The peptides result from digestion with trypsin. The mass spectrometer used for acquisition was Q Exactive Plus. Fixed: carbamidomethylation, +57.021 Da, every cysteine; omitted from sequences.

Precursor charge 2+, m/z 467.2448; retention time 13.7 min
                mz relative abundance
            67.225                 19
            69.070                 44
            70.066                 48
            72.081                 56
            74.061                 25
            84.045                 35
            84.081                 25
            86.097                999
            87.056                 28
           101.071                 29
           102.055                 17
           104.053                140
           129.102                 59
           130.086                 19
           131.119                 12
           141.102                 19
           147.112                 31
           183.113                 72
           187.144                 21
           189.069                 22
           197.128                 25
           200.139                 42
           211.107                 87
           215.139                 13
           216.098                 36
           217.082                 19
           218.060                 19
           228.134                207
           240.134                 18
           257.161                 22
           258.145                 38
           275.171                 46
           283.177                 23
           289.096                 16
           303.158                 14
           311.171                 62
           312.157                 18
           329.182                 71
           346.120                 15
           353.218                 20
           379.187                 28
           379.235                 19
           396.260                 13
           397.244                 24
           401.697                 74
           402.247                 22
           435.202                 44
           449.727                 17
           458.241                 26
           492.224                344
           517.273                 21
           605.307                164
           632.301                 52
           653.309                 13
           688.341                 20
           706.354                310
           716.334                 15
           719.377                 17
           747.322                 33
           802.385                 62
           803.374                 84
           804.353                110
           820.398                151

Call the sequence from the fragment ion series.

The precursor m/z of 467.2448 at charge 2+ translates to a neutral mass of 932.475 Da.

y series, C-terminal residue first, counted from water plus a proton (19.018):
y1 147.112: +128.094 = K
y2 275.171: +128.059 = Q
y3 435.202: +160.031 = C(+57.02)
y4 492.224: +57.022 = G
y5 605.307: +113.083 = L/I
y6 706.354: +101.047 = T
y7 820.398: +114.044 = N
Subtract the last y ion from the whole peptide (MH+): 113.08 = L/I

b-ion series, N-terminus onward, starting at 1.007 (a proton):
b2 228.134: +227.127 = possibly A + R, or L/I + N, or Q + V
b3 329.182: +101.048 = T

Peptide matched to the spectrum: INTLGCQK, computed mass 932.475 Da. Caveat: nothing in these steps tells L from I.

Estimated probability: 0.99
Interpreted peaks: y1+ +K at 147.112, y2+ +Q at 275.171, y3+ +C at 435.202, y4+ +G at 492.224, y5+ +L at 605.307, y5++ at 303.158, y6+ +T at 706.354, y7+ +N at 820.398, b2+ +IN at 228.134, b3+ +T at 329.182, y1-H2O+ at 129.102, y1-NH3+ at 130.086, y2-H2O+ at 257.161, y2-NH3+ at 258.145, y6-H2O+ at 688.341, y7-H2O+ at 802.385, y7-NH3+ at 803.374, y7-H2O++ at 401.697, b2-NH3+ at 211.107, b3-H2O+ at 311.171, b3-NH3+ at 312.157, a2+ at 200.139, p-H2O++ at 458.241, int(TL-CO) at 187.144, int(TL-H2O) at 197.128, int(TL) at 215.139, int(NT) at 216.098, int(GC) at 218.060, int(CQ) at 289.096, int(GCQ) at 346.120, imm(T) at 74.061, imm(Q-NH3) at 84.045, imm(K-NH3) at 84.081, imm(L/I) at 86.097, imm(N) at 87.056, imm(Q) at 101.071